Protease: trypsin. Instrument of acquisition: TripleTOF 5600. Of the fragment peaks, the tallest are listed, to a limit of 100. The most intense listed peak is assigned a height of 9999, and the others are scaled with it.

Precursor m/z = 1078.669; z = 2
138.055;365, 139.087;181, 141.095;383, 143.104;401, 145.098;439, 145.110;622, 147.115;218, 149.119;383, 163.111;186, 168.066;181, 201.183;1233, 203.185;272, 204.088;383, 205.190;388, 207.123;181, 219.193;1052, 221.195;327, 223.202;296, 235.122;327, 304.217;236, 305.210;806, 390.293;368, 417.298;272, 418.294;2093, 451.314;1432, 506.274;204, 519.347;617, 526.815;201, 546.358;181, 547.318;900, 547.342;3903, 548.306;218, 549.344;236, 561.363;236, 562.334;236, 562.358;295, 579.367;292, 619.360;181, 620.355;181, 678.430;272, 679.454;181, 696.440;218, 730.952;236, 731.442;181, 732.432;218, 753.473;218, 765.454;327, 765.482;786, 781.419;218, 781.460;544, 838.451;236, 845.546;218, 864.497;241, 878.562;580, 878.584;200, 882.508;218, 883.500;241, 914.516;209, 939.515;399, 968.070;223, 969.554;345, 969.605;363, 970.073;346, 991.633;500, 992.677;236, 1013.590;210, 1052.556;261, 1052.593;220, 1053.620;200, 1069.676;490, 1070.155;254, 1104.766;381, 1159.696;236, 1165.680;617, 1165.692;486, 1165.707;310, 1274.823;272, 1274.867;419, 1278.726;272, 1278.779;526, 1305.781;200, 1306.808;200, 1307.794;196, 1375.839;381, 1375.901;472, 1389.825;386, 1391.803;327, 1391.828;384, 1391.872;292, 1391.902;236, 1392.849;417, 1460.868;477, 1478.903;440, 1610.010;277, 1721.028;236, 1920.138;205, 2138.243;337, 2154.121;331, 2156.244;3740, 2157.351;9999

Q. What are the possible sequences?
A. (itraq8)-IEPHTGLLLLSVQK(itraq8) (prob. 99%)

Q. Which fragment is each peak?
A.
451.314 y1
579.367 y2
765.482 y4
878.562 y5
991.633 y6
1274.823 y9
1375.901 y10
1610.010 y12
418.294 b1
547.342 b2
781.460 b4
882.508 b5
939.515 b6
1052.593 b7
526.815 b7^2
1165.692 b8
1278.779 b9
1391.872 b10
696.440 b10^2
1478.903 b11
562.358 y2-17
679.454 y10-18^2
1721.028 y13-18
864.497 b5-18
1460.868 b11-18
730.952 b11-18^2
519.347 a2
1069.676 prec-18^2
1070.155 prec-17^2
506.274 internal PHTGL
619.360 internal PHTGLL

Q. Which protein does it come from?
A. SH3 domain-containing protein (DSP, A0ABI7XPD1), residues 2201 to 2214.

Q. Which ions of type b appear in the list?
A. b1, b2, b4, b5, b6, b7, b8, b9, b10 and b11.

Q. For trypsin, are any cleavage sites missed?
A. Missed cleavages: none.